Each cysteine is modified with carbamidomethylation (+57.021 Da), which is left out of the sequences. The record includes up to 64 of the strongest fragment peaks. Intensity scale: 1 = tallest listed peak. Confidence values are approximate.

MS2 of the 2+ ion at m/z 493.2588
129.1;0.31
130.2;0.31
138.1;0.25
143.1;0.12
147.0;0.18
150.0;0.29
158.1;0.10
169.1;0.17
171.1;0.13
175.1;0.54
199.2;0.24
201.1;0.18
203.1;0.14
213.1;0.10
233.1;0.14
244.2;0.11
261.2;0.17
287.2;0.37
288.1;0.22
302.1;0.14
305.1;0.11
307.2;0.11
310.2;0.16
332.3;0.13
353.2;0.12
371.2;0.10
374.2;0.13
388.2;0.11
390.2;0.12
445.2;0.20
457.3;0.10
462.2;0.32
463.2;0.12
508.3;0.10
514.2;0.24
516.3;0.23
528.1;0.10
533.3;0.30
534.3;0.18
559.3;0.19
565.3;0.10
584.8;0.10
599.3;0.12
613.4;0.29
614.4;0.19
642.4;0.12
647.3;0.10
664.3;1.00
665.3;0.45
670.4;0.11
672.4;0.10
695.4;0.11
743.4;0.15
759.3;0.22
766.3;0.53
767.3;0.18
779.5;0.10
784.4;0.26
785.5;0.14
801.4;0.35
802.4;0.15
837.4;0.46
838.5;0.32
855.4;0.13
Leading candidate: [-17.0265]-QNFPALANK [probable, 90%]
Mods: cyclisation to pyroglutamate on the N-terminus
Chemical formula: C45H68N12O13
Calculated monoisotopic mass: 984.5029 Da
Share of listed intensity explained: 13%
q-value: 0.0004
From protein: Aminotransferase, class V (Tery_0185, Q119Z8)
Position in protein: 13-21
Taxon: Trichodesmium erythraeum
Measured neutral mass: 984.503 Da
Order not fixed by the main ion series: Q1-F3
Fragment matches:
- y1-18, 129.1
- y6, 613.4
- y5, 516.3
- y4, 445.2
- y1, 147.0
- y2, 261.2
- y7-17, 743.4
- y3, 332.3
- y6^2, 307.2

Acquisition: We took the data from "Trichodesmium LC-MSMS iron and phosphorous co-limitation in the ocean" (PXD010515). Sample source (organism): Trichodesmium erythraeum IMS101. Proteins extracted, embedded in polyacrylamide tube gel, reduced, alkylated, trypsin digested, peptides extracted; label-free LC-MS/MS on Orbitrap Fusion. The sample: strain: IMS101. Digested with trypsin. The mass spectrometer was Orbitrap Fusion. Fragment m/z values are accurate only to about 0.5.